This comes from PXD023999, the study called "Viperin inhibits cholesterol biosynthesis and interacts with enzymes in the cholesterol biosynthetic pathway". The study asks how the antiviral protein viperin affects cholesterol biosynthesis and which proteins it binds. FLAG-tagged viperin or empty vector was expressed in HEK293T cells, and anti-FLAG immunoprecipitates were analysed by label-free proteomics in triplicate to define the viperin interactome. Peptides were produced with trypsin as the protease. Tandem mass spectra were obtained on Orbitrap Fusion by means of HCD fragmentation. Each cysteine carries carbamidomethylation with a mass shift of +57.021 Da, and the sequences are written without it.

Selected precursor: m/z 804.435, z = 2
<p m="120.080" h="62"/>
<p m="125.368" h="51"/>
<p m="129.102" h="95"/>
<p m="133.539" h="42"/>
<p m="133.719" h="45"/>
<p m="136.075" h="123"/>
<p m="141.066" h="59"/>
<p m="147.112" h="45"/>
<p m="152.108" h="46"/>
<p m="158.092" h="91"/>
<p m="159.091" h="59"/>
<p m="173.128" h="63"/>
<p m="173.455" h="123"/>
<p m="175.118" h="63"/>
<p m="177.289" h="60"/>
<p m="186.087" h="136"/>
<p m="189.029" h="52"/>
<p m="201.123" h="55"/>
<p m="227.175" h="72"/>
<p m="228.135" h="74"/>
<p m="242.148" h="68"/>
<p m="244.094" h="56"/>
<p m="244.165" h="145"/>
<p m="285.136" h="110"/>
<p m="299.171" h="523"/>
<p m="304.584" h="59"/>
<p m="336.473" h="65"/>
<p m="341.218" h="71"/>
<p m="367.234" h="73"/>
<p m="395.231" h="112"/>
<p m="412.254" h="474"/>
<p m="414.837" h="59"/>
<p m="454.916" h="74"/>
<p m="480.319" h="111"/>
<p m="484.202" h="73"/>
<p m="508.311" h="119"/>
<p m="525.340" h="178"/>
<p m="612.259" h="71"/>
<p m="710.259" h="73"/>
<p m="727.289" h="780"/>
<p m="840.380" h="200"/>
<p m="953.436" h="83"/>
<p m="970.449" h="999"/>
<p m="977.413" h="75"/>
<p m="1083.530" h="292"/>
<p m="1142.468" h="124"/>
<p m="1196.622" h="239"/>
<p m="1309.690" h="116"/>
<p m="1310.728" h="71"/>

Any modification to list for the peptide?
No, there is none to report.

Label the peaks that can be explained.
y1 at 147.112, y2 at 244.165, y8 at 970.449, y9 at 1083.530, y10 at 1196.622, y11 at 1309.690, b2 at 186.087, b3 at 299.171, b4 at 412.254, b5 at 525.340, y1-H2O at 129.102, b4-NH3 at 395.231, b5-NH3 at 508.311, a2 at 158.092, internal LL at 227.175, internal QD at 244.094, internal PEEQ at 484.202, internal PEEQQ at 612.259, internal PEEQQD at 727.289

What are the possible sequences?
NALLLLPEEQQDPK
Estimated confidence: high, 99%

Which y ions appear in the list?
y1, y2, y8, y9, y10 and y11.

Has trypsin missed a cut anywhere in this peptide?
No missed cleavages.

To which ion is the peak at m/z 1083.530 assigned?
m/z 1083.530 corresponds to y9, i.e. the last 9 residues (LPEEQQDPK), charge 1+.